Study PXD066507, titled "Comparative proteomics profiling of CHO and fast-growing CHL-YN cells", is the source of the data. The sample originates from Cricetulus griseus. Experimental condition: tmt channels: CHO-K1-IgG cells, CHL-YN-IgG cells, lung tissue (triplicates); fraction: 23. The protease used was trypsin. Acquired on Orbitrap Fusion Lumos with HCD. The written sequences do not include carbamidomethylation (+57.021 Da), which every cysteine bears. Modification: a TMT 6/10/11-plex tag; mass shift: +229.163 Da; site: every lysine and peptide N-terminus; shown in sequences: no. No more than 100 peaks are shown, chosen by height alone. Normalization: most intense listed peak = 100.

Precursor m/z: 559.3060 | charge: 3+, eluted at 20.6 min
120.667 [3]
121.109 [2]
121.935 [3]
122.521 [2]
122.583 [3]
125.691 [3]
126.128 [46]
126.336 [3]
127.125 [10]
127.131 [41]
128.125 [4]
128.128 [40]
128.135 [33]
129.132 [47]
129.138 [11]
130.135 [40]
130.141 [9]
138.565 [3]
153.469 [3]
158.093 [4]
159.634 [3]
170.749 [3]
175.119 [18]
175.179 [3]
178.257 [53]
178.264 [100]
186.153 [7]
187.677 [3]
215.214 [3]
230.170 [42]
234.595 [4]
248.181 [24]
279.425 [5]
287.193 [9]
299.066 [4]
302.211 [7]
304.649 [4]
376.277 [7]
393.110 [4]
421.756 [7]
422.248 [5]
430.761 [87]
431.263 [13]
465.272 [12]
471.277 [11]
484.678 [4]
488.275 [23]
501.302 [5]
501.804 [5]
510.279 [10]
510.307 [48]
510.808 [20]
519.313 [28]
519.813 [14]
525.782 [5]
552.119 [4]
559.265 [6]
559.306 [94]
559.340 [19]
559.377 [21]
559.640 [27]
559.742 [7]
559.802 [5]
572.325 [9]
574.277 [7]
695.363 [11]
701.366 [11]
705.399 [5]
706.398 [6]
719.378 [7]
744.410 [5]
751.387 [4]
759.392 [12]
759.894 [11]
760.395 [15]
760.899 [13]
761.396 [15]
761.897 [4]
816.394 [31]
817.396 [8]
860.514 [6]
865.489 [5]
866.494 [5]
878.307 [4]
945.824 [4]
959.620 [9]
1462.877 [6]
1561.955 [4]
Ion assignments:
reporter ion 126.128
reporter ion 127.125
reporter ion 127.131
reporter ion 128.125
reporter ion 128.128
reporter ion 128.135
reporter ion 129.132
reporter ion 129.138
reporter ion 130.135
reporter ion 130.141
y1-NH3 158.093
y1 175.119
cleaved tag 230.170
b1 287.193
y3^2 302.211
y5-H2O^2 421.756
y5-NH3^2 422.248
y5^2 430.761
y5^2 13C 431.263
b3 471.277
y6^2 488.275
parent^3 559.306
parent^3 13C 559.640
b4 572.325
y10^2 695.363
b5 701.366
b6 816.394
b6 13C 817.396
y5 860.514
Possible identities:
- GPSTEN[Deamidated]QEAKR: firm, 99%
Elemental formula: C64[13C]8H120N18[15N]2O25; Calculated mass: 1674.8943 Da; Precursor error: +1.1 ppm; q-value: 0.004; Residues the ladder does not order: P2-S3, Q7-E8, A9-K10